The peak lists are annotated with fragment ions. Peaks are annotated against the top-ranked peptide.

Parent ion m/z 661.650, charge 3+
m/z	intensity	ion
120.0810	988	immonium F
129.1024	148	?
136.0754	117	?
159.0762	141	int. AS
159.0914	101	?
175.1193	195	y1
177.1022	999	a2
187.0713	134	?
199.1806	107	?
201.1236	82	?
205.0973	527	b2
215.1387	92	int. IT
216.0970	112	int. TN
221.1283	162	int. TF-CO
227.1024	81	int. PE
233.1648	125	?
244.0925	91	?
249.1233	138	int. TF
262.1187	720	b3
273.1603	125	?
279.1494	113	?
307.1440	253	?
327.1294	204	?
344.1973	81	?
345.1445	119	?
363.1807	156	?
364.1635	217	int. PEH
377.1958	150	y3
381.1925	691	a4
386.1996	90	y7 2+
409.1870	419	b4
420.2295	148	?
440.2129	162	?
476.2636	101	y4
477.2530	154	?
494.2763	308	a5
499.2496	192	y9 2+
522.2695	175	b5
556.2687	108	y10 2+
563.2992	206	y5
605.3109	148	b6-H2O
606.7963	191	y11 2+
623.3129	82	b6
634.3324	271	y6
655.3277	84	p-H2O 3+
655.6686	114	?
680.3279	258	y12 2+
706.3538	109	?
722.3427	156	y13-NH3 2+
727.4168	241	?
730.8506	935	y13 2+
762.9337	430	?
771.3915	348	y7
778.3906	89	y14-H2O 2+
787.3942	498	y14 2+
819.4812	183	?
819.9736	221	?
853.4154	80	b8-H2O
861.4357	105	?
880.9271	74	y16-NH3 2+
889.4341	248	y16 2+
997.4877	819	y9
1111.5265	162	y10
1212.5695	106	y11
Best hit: GFGFITFTNPEHASVAMR as its M+1 isotope [highly likely, 90%]
Mods: none; Formula: C90H132N24O25S; Source protein: RNA-binding protein 3 (RBM3, P98179); Location: 48-65; Protein's organism: Homo sapiens; Residues the ladder does not order: G1-F2, P10-E11, A16-M17

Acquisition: Species: Homo sapiens. The enzyme used for digestion was trypsin. Method used for fragmentation: HCD.